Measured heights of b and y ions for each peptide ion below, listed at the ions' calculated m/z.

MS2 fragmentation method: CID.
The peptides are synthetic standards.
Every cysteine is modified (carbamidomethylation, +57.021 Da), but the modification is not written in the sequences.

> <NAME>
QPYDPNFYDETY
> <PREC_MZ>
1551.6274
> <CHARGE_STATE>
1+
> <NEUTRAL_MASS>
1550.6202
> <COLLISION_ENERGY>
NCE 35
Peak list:
1048.426 100 "y8+", 1163.453 45 "y9+", 1370.554 16 "b11+", 1326.516 13 "y10+",
1140.463 10 "b9+", 1269.506 10 "b10+", 837.330 6 "y6+", 1025.436 6 "b8+",
1423.569 6 "y11+", 862.373 3 "b7+"
$$$$

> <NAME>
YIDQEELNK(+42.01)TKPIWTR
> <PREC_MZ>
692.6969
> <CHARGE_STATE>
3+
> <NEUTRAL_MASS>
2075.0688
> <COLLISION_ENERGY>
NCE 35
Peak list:
900.468 100 "y14++", 901.525 47 "y7+", 778.925 18 "y12++", 672.383 16 "y5+",
714.404 12 "y11++", 842.954 12 "y13++", 891.409 9 "b7+", 593.341 7 "y9++",
649.883 7 "y10++", 277.155 6 "b2+", 957.010 6 "y15++", 392.182 4 "b3+",
536.319 3 "y8++", 951.486 3 "b15++", 520.240 2 "b4+", 649.283 2 "b5+",
1276.606 2 "b10+", 400.742 1 "y6++", 638.806 1 "b10++", 778.325 1 "b6+"
$$$$

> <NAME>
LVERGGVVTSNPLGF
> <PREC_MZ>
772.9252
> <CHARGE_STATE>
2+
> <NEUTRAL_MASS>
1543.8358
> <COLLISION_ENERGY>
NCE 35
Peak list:
1112.606 100 "b11+", 810.483 64 "b8+", 433.245 59 "y4+", 690.386 57 "b14++",
735.367 48 "y7+", 661.875 46 "b13++", 711.415 32 "b7+", 911.531 26 "b9+",
834.436 22 "y8+", 547.287 19 "y5+", 605.333 19 "b12++", 998.563 19 "b10+",
634.320 15 "y6+", 612.346 14 "b6+", 666.849 14 "y13++", 556.807 7 "b11++",
555.325 5 "b5+", 716.383 5 "y14++", 498.303 4 "b4+", 1047.547 4 "y11+",
1332.691 3 "y13+", 499.785 2 "b10++", 1203.648 2 "y12+", 1322.743 2 "b13+",
336.192 1 "y3+", 456.269 1 "b9++", 602.328 1 "y12++", 933.504 1 "y9+",
990.525 1 "y10+"
$$$$

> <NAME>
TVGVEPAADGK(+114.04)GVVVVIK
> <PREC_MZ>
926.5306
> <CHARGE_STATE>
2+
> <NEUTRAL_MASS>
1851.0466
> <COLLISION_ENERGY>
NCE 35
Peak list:
1366.805 100 "y13+", 683.906 79 "y13++", 826.473 66 "y16++", 713.492 32 "y7+",
1012.651 31 "y9+", 1127.678 21 "y10+", 747.402 20 "b15++", 797.962 19 "y15++",
697.867 18 "b14++", 557.402 17 "y5+", 897.431 16 "b10+", 1495.848 16 "y14+",
486.256 15 "b5+", 840.410 15 "b9+", 1198.715 14 "y11+", 748.428 13 "y14++",
458.334 12 "y4+", 876.007 12 "y17++", 359.265 11 "y3+", 599.861 11 "y11++",
1493.796 11 "b15+", 853.478 9 "b17++", 357.213 8 "b4+", 654.346 8 "b7+",
656.471 8 "y6+", 564.343 7 "y10++", 1394.727 7 "b14+", 583.309 6 "b6+",
635.380 6 "y12++", 725.383 6 "b8+", 796.936 6 "b16++", 955.630 6 "y8+",
1139.569 6 "b11+", 1295.659 6 "b13+", 1592.864 6 "b16+", 1705.948 6 "b17+",
1269.753 5 "y12+", 598.799 4 "b12++", 648.333 4 "b13++", 1196.591 4 "b12+",
506.829 2 "y9++", 570.288 2 "b11++", 1651.938 2 "y16+", 260.197 1 "y2+"
$$$$

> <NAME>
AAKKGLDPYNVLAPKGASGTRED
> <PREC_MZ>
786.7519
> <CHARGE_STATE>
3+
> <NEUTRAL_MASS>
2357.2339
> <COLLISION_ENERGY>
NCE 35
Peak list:
837.926 100 "y16++", 980.492 83 "y19++", 1017.496 48 "y10+", 1044.540 39 "y20++",
684.404 24 "b7+", 895.439 18 "y17++", 1088.533 17 "y11+", 792.348 14 "y8+",
509.252 10 "y10++", 1341.753 10 "b13+", 951.981 9 "y18++", 1201.617 9 "y12+",
664.290 6 "y6+", 671.380 6 "b13++", 569.377 5 "b6+", 719.906 5 "b14++",
544.770 4 "y11++", 579.319 4 "b11++", 601.312 4 "y12++", 635.861 4 "b12++",
707.868 4 "y14++", 735.327 4 "y7+", 399.271 3 "b4+", 460.725 3 "y9++",
577.258 3 "y5+", 920.443 3 "y9+", 944.520 3 "b9+", 1270.715 3 "b12+",
456.293 2 "b5+", 529.785 2 "b10++", 847.983 2 "b17++", 1157.631 2 "b11+",
1300.686 2 "y13+", 1674.845 2 "y16+", 271.176 1 "b3+", 650.846 1 "y13++",
891.499 1 "b18++", 970.534 1 "b20++", 1058.563 1 "b10+", 1108.587 1 "y21++"
$$$$

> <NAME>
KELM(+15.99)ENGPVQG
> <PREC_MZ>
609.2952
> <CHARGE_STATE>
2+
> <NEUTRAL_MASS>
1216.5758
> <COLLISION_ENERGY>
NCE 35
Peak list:
1014.492 100 "b9+", 571.283 84 "y6+", 761.350 19 "b6+", 507.750 18 "b9++",
204.098 17 "y2+", 518.264 17 "b4+", 818.371 15 "b7+", 457.241 14 "y5+",
647.307 12 "b5+", 700.326 11 "y7+", 400.219 9 "y4+", 371.229 8 "b3+",
847.361 7 "y8+", 458.216 6 "b8++", 960.445 4 "y9+", 258.145 2 "b2+",
915.424 2 "b8+"
$$$$

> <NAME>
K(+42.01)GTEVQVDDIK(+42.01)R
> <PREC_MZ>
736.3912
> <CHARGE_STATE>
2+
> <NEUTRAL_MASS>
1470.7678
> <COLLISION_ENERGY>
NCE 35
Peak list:
915.489 100 "y7+", 688.362 85 "y5+", 1014.558 66 "y8+", 787.431 65 "y6+",
458.225 32 "b4+", 573.336 30 "y4+", 557.293 28 "b5+", 784.420 25 "b7+",
685.352 24 "b6+", 899.447 22 "b8+", 1143.600 18 "y9+", 1297.663 13 "b11+",
345.224 12 "y2+", 1244.648 12 "y10+", 649.335 11 "b11++", 329.182 9 "b3+",
1127.558 9 "b10+", 228.134 6 "b2+", 507.741 5 "b9++", 572.304 4 "y9++",
1301.670 4 "y11+", 392.714 3 "b7++", 507.783 2 "y8++", 622.828 2 "y10++",
651.338 2 "y11++", 394.219 1 "y6++"
$$$$

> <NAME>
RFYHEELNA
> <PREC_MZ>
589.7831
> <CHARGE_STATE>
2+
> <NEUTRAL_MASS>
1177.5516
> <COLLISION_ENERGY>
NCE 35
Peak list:
545.259 100 "b8++", 488.238 54 "b7++", 431.696 39 "b6++", 975.468 24 "b7+",
862.384 17 "b6+", 604.299 16 "b4+", 733.342 11 "b5+", 467.240 7 "b3+",
204.098 6 "y2+", 575.267 5 "y5+", 712.326 5 "y6+", 317.182 4 "y3+",
367.174 4 "b5++", 446.225 2 "y4+", 304.177 1 "b2+", 511.733 1 "y8++",
875.389 1 "y7+"
$$$$

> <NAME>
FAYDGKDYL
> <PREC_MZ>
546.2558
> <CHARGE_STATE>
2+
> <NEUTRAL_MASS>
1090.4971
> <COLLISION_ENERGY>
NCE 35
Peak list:
873.399 100 "y7+", 219.113 33 "b2+", 710.336 30 "y6+", 960.410 25 "b8+",
437.203 21 "y7++", 595.309 20 "y5+", 480.709 15 "b8++", 497.203 15 "b4+",
538.287 12 "y4+", 382.176 9 "b3+", 797.346 6 "b7+", 944.436 6 "y8+",
295.165 3 "y2+", 682.320 2 "b6+", 472.722 1 "y8++"
$$$$

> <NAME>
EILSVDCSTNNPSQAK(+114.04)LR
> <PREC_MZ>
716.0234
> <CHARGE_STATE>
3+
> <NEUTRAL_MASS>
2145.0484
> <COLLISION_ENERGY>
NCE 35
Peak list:
802.876 100 "y13++", 895.926 75 "y15++", 852.410 41 "y14++", 952.468 30 "y16++",
745.362 14 "y12++", 601.378 9 "y4+", 457.264 7 "y7++", 514.286 7 "y8++",
571.307 7 "y9++", 542.318 6 "b5+", 243.134 5 "b2+", 530.341 5 "y3+",
621.831 5 "y10++", 657.345 5 "b6+", 443.250 4 "b4+", 913.521 4 "y7+",
816.469 3 "y6+", 288.203 2 "y2+", 356.218 2 "b3+", 729.437 2 "y5+",
817.376 2 "b7+", 929.934 2 "b16++", 1005.456 2 "b9+", 1233.542 2 "b11+",
904.408 1 "b8+", 1009.010 1 "y17++", 1141.607 1 "y9+"
$$$$

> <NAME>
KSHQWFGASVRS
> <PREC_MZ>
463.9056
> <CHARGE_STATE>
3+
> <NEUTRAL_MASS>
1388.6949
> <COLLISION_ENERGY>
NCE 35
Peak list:
576.310 100 "y6+", 407.703 55 "b6++", 642.833 35 "b11++", 448.251 32 "y4+",
519.289 22 "y5+", 723.378 21 "y7+", 334.169 19 "b5++", 436.214 18 "b7++",
667.331 12 "b5+", 362.193 11 "y7++", 631.307 11 "y11++", 353.193 8 "b3+",
361.219 8 "y3+", 455.233 6 "y8++", 471.733 6 "b8++", 481.252 5 "b4+",
515.249 4 "b9++", 814.399 4 "b6+", 224.629 3 "y4++", 262.151 3 "y2+",
587.791 3 "y10++", 288.659 2 "y6++", 909.458 2 "y8+"
$$$$

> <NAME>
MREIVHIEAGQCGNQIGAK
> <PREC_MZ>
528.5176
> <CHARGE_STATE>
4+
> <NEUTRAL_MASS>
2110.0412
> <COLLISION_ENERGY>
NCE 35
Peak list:
632.827 100 "b11++", 575.272 86 "b15+++", 422.220 81 "b11+++", 687.378 74 "y7+",
475.564 71 "b12+++", 612.966 63 "b16+++", 568.798 52 "b10++", 424.208 50 "y8++",
630.357 45 "y6+", 516.314 38 "y5+", 275.171 35 "y3+", 631.973 30 "b17+++",
655.652 30 "b18+++", 712.842 29 "b12++", 388.255 27 "y4+", 847.409 23 "y8+",
862.404 20 "b15++", 741.353 17 "b13++", 494.571 12 "b13+++", 540.287 11 "b9++",
847.936 9 "y16++", 344.193 7 "y7++", 494.909 7 "y14+++", 504.768 7 "b8++",
218.150 4 "y2+", 315.176 3 "b5++", 488.237 3 "y9++", 629.344 3 "b5+",
798.375 3 "b14++", 947.457 3 "b17++", 383.705 2 "b6++", 440.247 2 "b7++",
532.585 2 "b14+++", 565.626 2 "y16+++", 258.661 1 "y5++", 379.534 1 "b10+++",
616.788 1 "y12++", 660.674 1 "y18+++", 766.403 1 "b6+"
$$$$

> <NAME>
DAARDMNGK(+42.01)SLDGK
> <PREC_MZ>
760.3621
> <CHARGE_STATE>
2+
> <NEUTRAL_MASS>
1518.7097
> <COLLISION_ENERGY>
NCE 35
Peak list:
1316.590 100 "b12+", 702.849 99 "y13++", 1001.447 36 "b9+", 1201.563 30 "b11+",
519.277 20 "y5+", 529.237 19 "b5+", 991.488 19 "y9+", 1088.479 17 "b10+",
774.320 15 "b7+", 746.404 14 "y7+", 319.161 12 "y3+", 1373.611 11 "b13+",
660.277 10 "b6+", 432.245 9 "y4+", 414.210 8 "b4+", 860.447 8 "y8+",
1106.515 8 "y10+", 553.761 7 "y10++", 667.330 7 "y12++", 831.341 7 "b8+",
501.227 6 "b9++", 631.812 4 "y11++", 689.383 4 "y6+", 387.664 2 "b7++",
544.743 2 "b10++", 658.799 2 "b12++", 687.309 2 "b13++", 1262.616 2 "y11+",
258.108 1 "b3+"
$$$$